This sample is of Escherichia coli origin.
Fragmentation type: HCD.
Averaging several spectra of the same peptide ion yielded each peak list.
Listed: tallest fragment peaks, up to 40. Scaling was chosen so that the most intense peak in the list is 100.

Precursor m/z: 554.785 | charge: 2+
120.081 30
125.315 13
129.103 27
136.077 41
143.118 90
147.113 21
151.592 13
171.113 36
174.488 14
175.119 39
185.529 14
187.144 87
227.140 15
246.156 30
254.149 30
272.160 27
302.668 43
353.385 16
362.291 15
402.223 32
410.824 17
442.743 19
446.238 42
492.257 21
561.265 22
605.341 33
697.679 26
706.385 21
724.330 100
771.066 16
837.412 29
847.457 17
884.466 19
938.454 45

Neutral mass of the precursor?
In daltons, 1107.555, from (m/z − 1.00728) × 2.

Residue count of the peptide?
Peptide length = 10 residues.

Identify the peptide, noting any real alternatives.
{"AVTIYDAEAR": "99%"}

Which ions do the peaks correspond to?
y6 724.330
a2 143.118
y8 938.454
y4 446.238
imm Y 136.077
y1 175.119
b2 171.113
b3-18 254.149
y2 246.156
y7 837.412
b3 272.160
y5 561.265